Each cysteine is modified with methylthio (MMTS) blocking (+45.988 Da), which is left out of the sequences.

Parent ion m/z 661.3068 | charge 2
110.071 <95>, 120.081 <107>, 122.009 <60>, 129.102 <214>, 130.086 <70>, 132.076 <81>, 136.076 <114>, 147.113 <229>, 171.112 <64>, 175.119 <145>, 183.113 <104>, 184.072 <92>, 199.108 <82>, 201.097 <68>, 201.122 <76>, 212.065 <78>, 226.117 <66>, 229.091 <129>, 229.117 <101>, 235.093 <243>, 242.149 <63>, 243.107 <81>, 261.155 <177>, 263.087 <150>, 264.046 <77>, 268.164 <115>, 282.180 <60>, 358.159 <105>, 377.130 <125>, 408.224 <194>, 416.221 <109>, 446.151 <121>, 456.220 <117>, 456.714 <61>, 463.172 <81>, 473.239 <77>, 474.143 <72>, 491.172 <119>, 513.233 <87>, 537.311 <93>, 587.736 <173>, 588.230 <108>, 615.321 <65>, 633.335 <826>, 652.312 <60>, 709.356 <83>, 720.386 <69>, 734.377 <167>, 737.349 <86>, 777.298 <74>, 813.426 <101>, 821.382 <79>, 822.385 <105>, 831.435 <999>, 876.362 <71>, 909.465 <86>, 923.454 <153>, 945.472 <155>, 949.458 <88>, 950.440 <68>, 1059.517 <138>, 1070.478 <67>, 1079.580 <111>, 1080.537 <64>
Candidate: LCNNPTPQFGGK (0.99)
PTMs: only the fixed ones | Formula: C56H88N16O17S2 | Monoisotopic mass: 1320.5955 Da | Mass error: +2.7 ppm | Explained intensity: 59% | Bonds covered: 8 of 11 | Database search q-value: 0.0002 | Protein's organism: Rattus norvegicus | Residues the ladder does not order: L1-C2, P7-Q8
Ions assigned: y1 (147.113) | y3 (261.155) | y4 (408.224) | y6 (633.335) | y7 (734.377) | y8 (831.435) | y8^2 (416.221) | y9 (945.472) | y9^2 (473.239) | y10 (1059.517) | b2 (263.087) | b3 (377.130) | b4 (491.172) | b5 (588.230) | y1-H2O (129.102) | y1-NH3 (130.086) | y8-H2O (813.426) | b4-NH3 (474.143) | a2 (235.093) | internal PT-CO (171.112) | internal PT (199.108) | internal NN-CO (201.097) | internal PQ (226.117) | internal NN (229.091) | internal CN (264.046) | imm(F) (120.081)

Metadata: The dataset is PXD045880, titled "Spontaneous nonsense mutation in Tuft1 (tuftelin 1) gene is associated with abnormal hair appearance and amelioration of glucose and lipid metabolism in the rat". Organism(s): Rattus norvegicus. Experimental condition: strain: BXH6 recombinant inbred; material: liver; genotype: Tuft1 nonsense mutant. Proteolysis: trypsin. Instrument used: Orbitrap Exploris 480. Fragmentation used: HCD.